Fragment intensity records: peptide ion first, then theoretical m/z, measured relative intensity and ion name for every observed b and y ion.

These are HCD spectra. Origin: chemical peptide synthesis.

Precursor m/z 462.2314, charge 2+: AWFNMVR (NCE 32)
175.119 100 [y1];
258.124 220 [b2];
274.187 30 [y2];
405.228 40 [y3];
519.271 240 [y4];
666.339 1000 [y5];
852.419 30 [y6]

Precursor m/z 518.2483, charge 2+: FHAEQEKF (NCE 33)
166.086 120 [y1];
285.135 1000 [b2];
294.181 240 [y2];
356.172 260 [b3];
423.224 60 [y3];
435.709 80 [b7^2];
444.714 590 [y7^2];
485.214 140 [b4];
551.282 60 [y4];
613.273 200 [b5];
680.325 80 [y5];
742.315 330 [b6];
751.362 470 [y6];
870.410 30 [b7];
888.421 80 [y7]

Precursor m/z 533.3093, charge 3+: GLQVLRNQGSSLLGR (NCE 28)
171.113 180 [b2];
175.119 10 [y1];
232.140 40 [y2];
299.171 220 [b3];
345.224 100 [y3];
398.240 50 [b4];
455.267 20 [b8^2];
458.309 60 [y4];
483.778 10 [b9^2];
544.302 200 [y10^2];
545.341 110 [y5];
600.844 660 [y11^2];
632.373 90 [y6];
650.378 1000 [y12^2];
667.425 20 [b6];
689.394 150 [y7];
714.408 860 [y13^2];
781.468 10 [b7];
931.496 20 [y9]

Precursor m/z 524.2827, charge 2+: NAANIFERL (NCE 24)
132.102 20 [y1];
186.087 680 [b2];
257.124 310 [b3];
288.203 80 [y2];
371.167 210 [b4];
396.224 20 [y6^2];
417.246 140 [y3];
431.743 40 [y7^2];
458.735 90 [b8^2];
484.251 180 [b5];
564.314 750 [y4];
631.320 10 [b6];
677.398 310 [y5];
760.362 20 [b7];
791.441 860 [y6];
862.478 1000 [y7];
933.515 50 [y8]

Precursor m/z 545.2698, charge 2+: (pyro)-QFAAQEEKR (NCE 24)
175.119 370 [y1];
303.214 950 [y2];
330.145 880 [b3];
345.182 230 [y5^2];
380.701 690 [y6^2];
401.182 540 [b4];
416.220 580 [y7^2];
432.257 540 [y3];
529.241 430 [b5];
561.299 840 [y4];
658.283 280 [b6];
689.358 1000 [y5];
760.395 360 [y6]

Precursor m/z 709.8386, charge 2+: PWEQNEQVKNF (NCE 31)
166.086 90 [y1];
280.129 400 [y2];
284.139 1000 [b2];
408.224 770 [y3];
413.182 430 [b3];
507.293 200 [y4];
541.241 300 [b4];
627.299 380 [b10^2];
635.351 70 [y5];
655.283 150 [b5];
661.312 40 [y10^2];
764.394 60 [y6];
784.326 240 [b6];
912.385 370 [b7];
1006.495 170 [y8];
1011.453 410 [b8];
1135.538 390 [y9];
1139.548 80 [b9];
1321.617 160 [y10]